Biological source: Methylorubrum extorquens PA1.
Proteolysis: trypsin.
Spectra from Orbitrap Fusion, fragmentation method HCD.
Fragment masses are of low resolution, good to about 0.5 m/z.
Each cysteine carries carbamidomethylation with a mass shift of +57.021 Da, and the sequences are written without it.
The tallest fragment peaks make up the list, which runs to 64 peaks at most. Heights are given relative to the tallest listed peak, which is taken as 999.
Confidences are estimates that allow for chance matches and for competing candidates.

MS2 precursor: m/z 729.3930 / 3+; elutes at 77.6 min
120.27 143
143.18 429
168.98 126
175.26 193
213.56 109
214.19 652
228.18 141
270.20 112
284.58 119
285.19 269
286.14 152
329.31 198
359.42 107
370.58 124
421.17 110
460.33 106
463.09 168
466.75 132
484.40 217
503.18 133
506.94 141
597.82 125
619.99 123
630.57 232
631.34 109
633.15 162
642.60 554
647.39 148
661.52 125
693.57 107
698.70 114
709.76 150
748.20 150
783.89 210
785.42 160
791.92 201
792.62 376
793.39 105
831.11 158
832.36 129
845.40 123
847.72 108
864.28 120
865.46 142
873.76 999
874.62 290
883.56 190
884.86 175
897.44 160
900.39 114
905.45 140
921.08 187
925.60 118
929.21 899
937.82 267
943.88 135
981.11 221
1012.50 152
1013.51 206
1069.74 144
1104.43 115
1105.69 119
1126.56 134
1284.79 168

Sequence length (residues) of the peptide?
Length: 20 residues.

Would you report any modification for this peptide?
No, there is none to report.

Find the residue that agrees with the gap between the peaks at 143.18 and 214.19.
The match is alanine (A): gap 71.01, residue mass 71.04.

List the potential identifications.
AAAVQYEGISAIEHVYPLVR
Estimated probability: 0.99

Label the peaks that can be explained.
175.26: y1, 484.40: y4, 647.39: y5, 883.56: y7, 1012.50: y8, 506.94: y8++, 642.60: y11++, 791.92: y14++, 873.76: y15++, 937.82: y16++, 143.18: b2, 214.19: b3, 900.39: b17++

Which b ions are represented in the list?
b2, b3 and b17.

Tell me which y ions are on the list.
y1, y4, y5, y7, y8, y11, y14, y15 and y16.

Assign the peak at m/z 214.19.
Ion: b3. m/z: 214.19. Corresponds to the first 3 residues (AAA), charge 1+.

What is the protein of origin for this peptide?
Putative pyruvate, phosphate dikinase regulatory protein (BK022_14095, A0A1S1P4X5), residues 25 to 44.